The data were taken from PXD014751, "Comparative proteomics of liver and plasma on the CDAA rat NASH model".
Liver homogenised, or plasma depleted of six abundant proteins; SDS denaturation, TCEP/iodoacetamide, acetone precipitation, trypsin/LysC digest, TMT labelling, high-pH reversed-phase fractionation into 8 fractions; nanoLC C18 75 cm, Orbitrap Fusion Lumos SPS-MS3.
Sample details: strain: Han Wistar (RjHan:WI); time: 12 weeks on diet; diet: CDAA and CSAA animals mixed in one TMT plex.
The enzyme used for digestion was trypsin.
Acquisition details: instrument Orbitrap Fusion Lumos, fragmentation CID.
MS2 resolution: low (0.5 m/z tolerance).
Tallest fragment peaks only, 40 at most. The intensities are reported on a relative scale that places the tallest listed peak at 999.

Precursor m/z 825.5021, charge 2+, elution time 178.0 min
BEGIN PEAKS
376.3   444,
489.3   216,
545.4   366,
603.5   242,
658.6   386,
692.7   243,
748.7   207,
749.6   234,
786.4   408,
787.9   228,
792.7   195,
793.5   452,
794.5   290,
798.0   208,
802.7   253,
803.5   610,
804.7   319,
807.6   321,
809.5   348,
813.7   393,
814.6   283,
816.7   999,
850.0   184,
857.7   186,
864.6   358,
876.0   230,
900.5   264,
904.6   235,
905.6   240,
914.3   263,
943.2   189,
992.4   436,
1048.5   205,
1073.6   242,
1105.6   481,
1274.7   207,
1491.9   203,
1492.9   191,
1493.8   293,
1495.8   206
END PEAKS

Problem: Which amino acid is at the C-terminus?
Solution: Residue: lysine (K).

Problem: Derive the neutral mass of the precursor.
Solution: By the relation M = (m/z − 1.00728) × 2, M is 1648.990 Da.

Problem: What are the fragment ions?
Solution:
- y1, 376.3
- y2, 489.3
- y3, 603.5
- y5, 864.6
- y6, 992.4
- y7, 1105.6
- b3, 545.4
- b4, 658.6
- b5, 786.4
- b6, 900.5
- b9, 1274.7
- precursor-H2O^2+, 816.7

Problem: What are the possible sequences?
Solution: [+229.1629]-TTILQNFNLK[+229.1629]
How sure: 99%

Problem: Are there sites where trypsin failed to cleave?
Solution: Missed sites: 0.

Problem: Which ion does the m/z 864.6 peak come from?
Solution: m/z 864.6 represents y5, namely the last 5 residues (NFNLK), charge 1+.